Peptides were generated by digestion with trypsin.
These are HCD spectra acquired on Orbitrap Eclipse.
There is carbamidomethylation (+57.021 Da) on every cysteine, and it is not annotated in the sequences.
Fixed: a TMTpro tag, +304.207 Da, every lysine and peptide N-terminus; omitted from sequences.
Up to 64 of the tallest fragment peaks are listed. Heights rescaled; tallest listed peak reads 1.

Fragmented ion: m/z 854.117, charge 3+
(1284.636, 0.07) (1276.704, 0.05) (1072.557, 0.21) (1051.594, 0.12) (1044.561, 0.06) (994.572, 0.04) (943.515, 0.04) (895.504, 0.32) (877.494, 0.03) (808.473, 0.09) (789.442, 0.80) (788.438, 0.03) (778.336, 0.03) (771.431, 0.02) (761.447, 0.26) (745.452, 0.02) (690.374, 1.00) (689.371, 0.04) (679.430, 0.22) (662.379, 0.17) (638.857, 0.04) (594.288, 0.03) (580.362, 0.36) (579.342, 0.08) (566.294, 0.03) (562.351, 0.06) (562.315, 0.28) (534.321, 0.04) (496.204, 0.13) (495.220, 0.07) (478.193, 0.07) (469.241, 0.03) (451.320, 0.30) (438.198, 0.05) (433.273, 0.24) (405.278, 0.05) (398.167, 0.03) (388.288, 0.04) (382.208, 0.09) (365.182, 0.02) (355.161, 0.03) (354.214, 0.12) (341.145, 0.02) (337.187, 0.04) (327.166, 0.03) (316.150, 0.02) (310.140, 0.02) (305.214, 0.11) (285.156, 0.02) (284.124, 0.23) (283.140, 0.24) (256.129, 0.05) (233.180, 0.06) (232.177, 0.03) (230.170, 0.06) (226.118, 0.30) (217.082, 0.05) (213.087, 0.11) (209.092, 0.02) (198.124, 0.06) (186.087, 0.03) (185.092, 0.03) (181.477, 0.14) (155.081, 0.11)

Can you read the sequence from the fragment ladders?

The precursor is at m/z 854.117, its charge is 3+, and its neutral mass is 2559.329 Da.

Reading the y ions from the C-terminus, with water plus a proton (19.018) as the start:
y1 451.320: +432.302 = K(+304.21)
y2 580.362: +129.042 = E
y3 679.430: +99.068 = V
y4 808.473: +129.043 = E
y5 895.504: +87.031 = S
y6 994.572: +99.068 = V
y7 1051.594: +57.022 = G
y9 1276.704: +225.110 = a gap (could be P + Q, in either order)
Difference between MH+ and the last y ion: 1283.63 = unidentified residues

The b ions, taken from the N-terminus, build up from a proton (1.007):
b1 433.273: +432.266 = Q with the terminal +304.21
b2 562.315: +129.042 = E
b3 690.374: +128.059 = Q
b4 789.442: +99.068 = V
b6 943.515: +154.073 = a gap (could be G + P, in either order)
b7 1072.557: +129.042 = E
b9 1284.636: +212.079 = a gap (could be D + P, in either order)

Combined: QEQV[154.073 Da]E[212.079 Da][225.110 Da]GVSEVEK. These steps give only the mass of each gap.

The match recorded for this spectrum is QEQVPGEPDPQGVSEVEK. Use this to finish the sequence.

Gap 154.073 -> PG (154.074)
Gap 212.079 -> PD (212.080)
Gap 225.110 -> PQ (225.111)
The whole peptide comes to 2559.331 Da, against 2559.329 measured.

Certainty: 99%
Fragment annotation: 155.081: int. PG; 185.092: int. PD-CO; 186.087: int. QG; 198.124: int. PQ-CO; 213.087: int. PD; 217.082: int. SE; 226.118: int. PQ; 283.140: int. PQG; 284.124: int. PGE; 285.156: int. QGV; 305.214: tag ion; 310.140: int. PDP; 316.150: int. VSE; 341.145: int. DPQ; 382.208: int. QVPG; 398.167: int. DPQG; 405.278: a1; 433.273: b1; 438.198: int. PDPQ; 451.320: y1; 469.241: int. PQGVS; 495.220: int. PDPQG; 496.204: int. PGEPD; 534.321: a2; 562.315: b2; 562.351: y2-H2O; 580.362: y2; 594.288: int. PDPQGV; 638.857: y9^2+; 662.379: a3; 679.430: y3; 690.374: b3; 761.447: a4; 771.431: b4-H2O; 789.442: b4; 808.473: y4; 877.494: y5-H2O; 895.504: y5; 943.515: b6; 994.572: y6; 1044.561: a7; 1051.594: y7; 1072.557: b7; 1276.704: y9; 1284.636: b9